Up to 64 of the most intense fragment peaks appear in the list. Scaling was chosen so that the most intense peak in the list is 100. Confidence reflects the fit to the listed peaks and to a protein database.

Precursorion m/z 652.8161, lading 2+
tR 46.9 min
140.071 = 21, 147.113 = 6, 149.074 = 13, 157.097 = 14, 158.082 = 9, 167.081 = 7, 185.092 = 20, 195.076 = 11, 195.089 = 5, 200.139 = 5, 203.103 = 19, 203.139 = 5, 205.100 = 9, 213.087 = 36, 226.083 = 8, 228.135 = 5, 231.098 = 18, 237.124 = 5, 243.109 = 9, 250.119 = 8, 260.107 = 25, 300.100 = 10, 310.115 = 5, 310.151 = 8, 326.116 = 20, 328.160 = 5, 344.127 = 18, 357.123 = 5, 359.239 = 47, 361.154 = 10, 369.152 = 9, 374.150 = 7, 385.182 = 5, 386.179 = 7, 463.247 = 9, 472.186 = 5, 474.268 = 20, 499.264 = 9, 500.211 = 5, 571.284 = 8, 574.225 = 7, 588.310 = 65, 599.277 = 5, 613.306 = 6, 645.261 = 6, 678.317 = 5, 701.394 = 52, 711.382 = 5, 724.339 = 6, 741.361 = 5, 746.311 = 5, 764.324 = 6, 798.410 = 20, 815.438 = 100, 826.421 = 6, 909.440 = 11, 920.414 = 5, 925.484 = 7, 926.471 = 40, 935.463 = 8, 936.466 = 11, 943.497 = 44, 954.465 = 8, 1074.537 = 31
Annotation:
| m/z | ion |
|---|---|
| 200.139 | internal NL-CO |
| 203.103 | a_2+ |
| 203.139 | y_2+ |
| 213.087 | b_2-H2O+ |
| 228.135 | internal NL |
| 231.098 | b_2+ |
| 243.109 | internal QN |
| 260.107 | internal MQ |
| 344.127 | b_3-H2O+ |
| 359.239 | y_3+ |
| 361.154 | internal TMQ |
| 374.150 | internal MQN |
| 386.179 | internal NDR |
| 463.247 | y_8-H2O++ |
| 472.186 | b_4-H2O+ |
| 474.268 | y_4+ |
| 499.264 | internal LNDR |
| 571.284 | y_5-NH3+ |
| 588.310 | y_5+ |
| 701.394 | y_6+ |
| 798.410 | y_7-NH3+ |
| 815.438 | y_7+ |
| 925.484 | y_8-H2O+ |
| 926.471 | y_8-NH3+ |
| 943.497 | y_8+ |
| 1074.537 | y_9+ |
Likeliest peptide: ETMQNLNDRLA
Estimated probability: 99%
PTMs: none
Molecular formula: C52H89N17O20S
Share of listed intensity explained: 66%
Cleavages seen: 8 of 10
Precursor neutral mass: 1303.618 Da
Order not fixed by the main ion series: E1-T2, L10-A11

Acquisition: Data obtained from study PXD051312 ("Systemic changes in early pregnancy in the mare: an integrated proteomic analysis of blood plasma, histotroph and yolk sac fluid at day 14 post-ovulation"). Sample: Equus caballus. enzyme=trypsin. Tandem mass spectra were obtained by HCD.